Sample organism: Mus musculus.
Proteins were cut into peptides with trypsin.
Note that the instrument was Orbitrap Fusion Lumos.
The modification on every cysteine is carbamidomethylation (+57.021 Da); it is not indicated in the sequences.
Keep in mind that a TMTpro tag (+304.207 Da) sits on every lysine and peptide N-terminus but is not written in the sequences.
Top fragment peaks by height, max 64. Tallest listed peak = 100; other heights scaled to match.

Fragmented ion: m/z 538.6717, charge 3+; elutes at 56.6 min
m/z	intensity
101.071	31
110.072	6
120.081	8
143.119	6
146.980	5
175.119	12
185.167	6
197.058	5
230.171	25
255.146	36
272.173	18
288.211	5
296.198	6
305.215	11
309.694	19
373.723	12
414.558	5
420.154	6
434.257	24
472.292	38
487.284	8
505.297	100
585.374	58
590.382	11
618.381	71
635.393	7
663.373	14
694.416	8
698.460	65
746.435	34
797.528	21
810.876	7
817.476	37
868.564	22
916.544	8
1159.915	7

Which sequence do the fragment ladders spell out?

Converting the precursor at m/z 538.6717 (3+) to neutral mass gives 1612.993 Da.

Stepping through the y ions from the C-terminus, beginning from water plus a proton (19.018):
y1 175.119: +156.101 = R
y2 272.173: +97.054 = P
y4 472.292: +200.119 = maybe L/I + S, or T + V; order not shown
y5 585.374: +113.082 = L/I
y6 698.460: +113.086 = L/I
y7 797.528: +99.068 = V
y8 868.564: +71.036 = A
How far from the last y ion to MH+? 745.44 = residues not identified by this step

The b ions, taken from the N-terminus, build up from a proton (1.007):
b1 434.257: +433.250 = E with the terminal +304.21
b2 505.297: +71.040 = A
b3 618.381: +113.084 = L/I
b4 746.435: +128.054 = Q
b5 817.476: +71.041 = A
b6 916.544: +99.068 = V

Putting the steps together: EALQAVLL(200.119 Da)PR. This is not a full sequence. L stands for leucine or isoleucine, which have the same mass.

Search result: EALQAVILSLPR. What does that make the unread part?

- SL: calculated 200.116, observed 200.119
The peptide's calculated mass is 1612.984 Da.

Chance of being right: 99%
Fragment ions: 505.297 b_2, 618.381 b_3, 698.460 y_6, 585.374 y_5, 472.292 y_4, 817.476 b_5, 255.146 y_2-17, 746.435 b_4, 101.071 immonium Q, 434.257 b_1, 868.564 y_8, 797.528 y_7, 272.173 y_2, 175.119 y_1, 590.382 a_3, 305.215 whole tag, 916.544 b_6, 487.284 b_2-18